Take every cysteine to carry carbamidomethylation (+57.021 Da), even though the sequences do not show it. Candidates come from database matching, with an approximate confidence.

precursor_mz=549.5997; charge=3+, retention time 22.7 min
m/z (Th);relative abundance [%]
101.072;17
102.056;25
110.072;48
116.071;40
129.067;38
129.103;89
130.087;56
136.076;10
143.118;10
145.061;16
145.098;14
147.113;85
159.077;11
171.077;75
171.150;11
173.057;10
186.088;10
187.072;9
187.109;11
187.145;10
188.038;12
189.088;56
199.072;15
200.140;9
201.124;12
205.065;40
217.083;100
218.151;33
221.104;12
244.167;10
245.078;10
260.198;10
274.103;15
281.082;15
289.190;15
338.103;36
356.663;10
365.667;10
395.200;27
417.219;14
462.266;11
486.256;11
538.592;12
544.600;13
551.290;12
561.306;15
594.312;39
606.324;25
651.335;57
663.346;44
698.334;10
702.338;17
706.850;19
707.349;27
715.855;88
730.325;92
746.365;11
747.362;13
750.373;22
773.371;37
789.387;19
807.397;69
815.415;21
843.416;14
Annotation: {"imm. E": 102.056, "y1-18": 129.103, "y1-17": 130.087, "y3(2+)": 145.098, "y1": 147.113, "int. SA": 159.077, "int. AN": 186.088, "int. GE": 187.072, "a2": 189.088, "b2-18": 199.072, "y2-18": 200.140, "y2-17": 201.124, "b2": 217.083, "y2": 218.151, "int. DE": 245.078, "int. GES": 274.103, "y3": 289.190, "y6": 561.306, "y12(2+)": 594.312, "y13(2+)": 651.335, "y14-18(2+)": 706.850, "y14-17(2+)": 707.349, "y14(2+)": 715.855, "y8": 747.362, "y15(2+)": 773.371, "y9-17": 843.416}
Candidate: TDENGNRLGESANAAK (99%)
Theoretical neutral mass: 1645.7656 Da
Matched intensity: 50%
Backbone bonds with an ion: 9 of 15
Observed mass: 1645.777 Da

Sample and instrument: organism=Homo sapiens. Recorded for this sample: method: Q Exactive, LC-MS/MS. Fragmentation | HCD.